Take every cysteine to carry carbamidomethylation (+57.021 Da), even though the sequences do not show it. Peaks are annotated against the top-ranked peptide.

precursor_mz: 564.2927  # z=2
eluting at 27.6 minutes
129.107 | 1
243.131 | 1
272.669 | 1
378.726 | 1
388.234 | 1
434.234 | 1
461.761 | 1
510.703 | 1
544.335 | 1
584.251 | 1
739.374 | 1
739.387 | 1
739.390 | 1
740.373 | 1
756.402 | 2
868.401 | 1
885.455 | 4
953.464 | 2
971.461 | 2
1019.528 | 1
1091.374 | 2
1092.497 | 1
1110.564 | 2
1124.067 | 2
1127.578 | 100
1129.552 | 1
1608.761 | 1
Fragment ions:
mz,ion
388.234,y3
544.335,y4
272.669,y4^2+
756.402,y6
885.455,y7
243.131,b2
584.251,b5
953.464,b8
739.387,y6-NH3
434.234,y7-H2O^2+
1127.578,precursor
Best candidate: LEEPDRVNR
Match probability: 0.90
Modifications: none
Chemical formula: C46H78N16O17
Mass error: -2.0 ppm
Matched intensity: 84%
Bonds covered: 5 of 8
Measured neutral mass: 1126.571 Da

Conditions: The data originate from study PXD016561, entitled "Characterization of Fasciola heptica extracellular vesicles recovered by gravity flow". The sample was prepared from Fasciola hepatica. Experimental condition: material: extracellular vesicles from excretory-secretory products; time: adult stage, 5 h culture; extract: gravity flow dialysis isolation. Digestion was done with trypsin.